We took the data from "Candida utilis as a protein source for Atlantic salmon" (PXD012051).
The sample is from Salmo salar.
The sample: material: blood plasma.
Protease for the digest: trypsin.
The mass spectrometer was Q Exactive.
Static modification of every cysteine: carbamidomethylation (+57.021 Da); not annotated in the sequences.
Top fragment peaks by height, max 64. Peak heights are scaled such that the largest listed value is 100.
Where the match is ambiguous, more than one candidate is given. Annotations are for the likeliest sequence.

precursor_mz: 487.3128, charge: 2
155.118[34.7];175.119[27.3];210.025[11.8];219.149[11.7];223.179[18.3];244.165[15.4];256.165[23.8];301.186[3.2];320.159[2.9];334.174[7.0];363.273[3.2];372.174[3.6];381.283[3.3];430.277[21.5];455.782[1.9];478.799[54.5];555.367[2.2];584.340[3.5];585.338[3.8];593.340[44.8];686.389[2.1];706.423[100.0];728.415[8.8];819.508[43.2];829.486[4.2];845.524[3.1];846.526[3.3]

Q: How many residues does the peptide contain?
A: Length: 8 residues.

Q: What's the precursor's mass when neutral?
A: From (m/z − 1.00728) × 2 we get 972.611 Da.

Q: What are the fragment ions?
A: y_1 +R at 175.119; y_4 +GVV at 430.277; y_5 +Y at 593.340; y_6 +L at 706.423; y_7 +L at 819.508; b_1 +(+26)-K at 155.118; b_3 +LL at 381.283; b_5++ +YG at 301.186; b_3-H2O at 363.273; b_5-NH3 at 584.340; prec-NH3++ at 478.799; internal-GVV at 256.165; internal-YGV at 320.159; internal-LYG at 334.174

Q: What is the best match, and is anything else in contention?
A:
  (+26)-KLLYGVVR (probable, 90%)

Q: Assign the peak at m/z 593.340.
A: The peak at m/z 593.340 is assigned to y_5, which represents the last 5 residues (YGVVR), charge 1+.

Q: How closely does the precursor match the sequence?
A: The theoretical m/z is 487.3133, which gives an error of -1.0 ppm.

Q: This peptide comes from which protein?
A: Albumin 1 (alb1, P21848), residues 550 to 557; the same sequence is also encoded elsewhere (other genes: 1).